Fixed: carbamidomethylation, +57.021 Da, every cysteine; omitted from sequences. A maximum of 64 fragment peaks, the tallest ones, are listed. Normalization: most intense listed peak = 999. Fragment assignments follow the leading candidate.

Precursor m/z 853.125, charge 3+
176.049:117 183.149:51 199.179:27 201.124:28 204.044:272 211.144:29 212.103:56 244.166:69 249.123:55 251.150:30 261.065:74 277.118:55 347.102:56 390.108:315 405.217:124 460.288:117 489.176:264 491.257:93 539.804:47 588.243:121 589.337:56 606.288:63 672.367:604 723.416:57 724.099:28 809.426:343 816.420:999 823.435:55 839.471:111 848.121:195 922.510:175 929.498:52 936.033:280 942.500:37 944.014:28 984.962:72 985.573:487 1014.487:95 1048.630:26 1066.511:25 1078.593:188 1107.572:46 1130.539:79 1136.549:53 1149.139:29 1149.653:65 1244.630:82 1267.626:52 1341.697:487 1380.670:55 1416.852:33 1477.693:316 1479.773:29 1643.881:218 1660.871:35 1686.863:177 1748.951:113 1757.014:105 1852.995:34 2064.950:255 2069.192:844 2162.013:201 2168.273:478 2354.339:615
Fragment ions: 2069.192 [y20+] | 2354.339 [y23+] | 672.367 [y6+] | 985.573 [y19++] | 2168.273 [y21+] | 809.426 [y7+] | 390.108 [b3+] | 936.033 [y18++] | 204.044 [b1+] | 489.176 [b4+] | 1078.593 [y10+] | 922.510 [y8+] | 405.217 [y7++] | 588.243 [b5+] | 460.288 [y4+] | 176.049 [a1+] | 1748.951 [b17+] | 1757.014 [y17+] | 1014.487 [b9+] | 261.065 [b2+] | 589.337 [y11++] | 1267.626 [b12+] | 539.804 [y10++] | 251.150 [internal LH] | 1479.773 [b14+]
Likeliest peptide: (+43.01)-CGEVVVNGRPVGIVGVLHPDVVSR
Posterior probability: 0.90
Next best: none found
Elemental formula: C110H185N35O33S
Monoisotopic mass: 2556.3595 Da
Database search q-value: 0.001
Measured neutral mass: 2556.353 Da
Residues the ladder does not order: G8-R9, P10-G12, G15-V16, P19-D20, V21-R24

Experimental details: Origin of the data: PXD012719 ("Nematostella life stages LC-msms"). Sampled organism(s): Nematostella vectensis. Digestion protease: trypsin. Instrument of acquisition: Q Exactive. Fragment peaks have been charge-reduced to 1+ wherever their charge could be determined.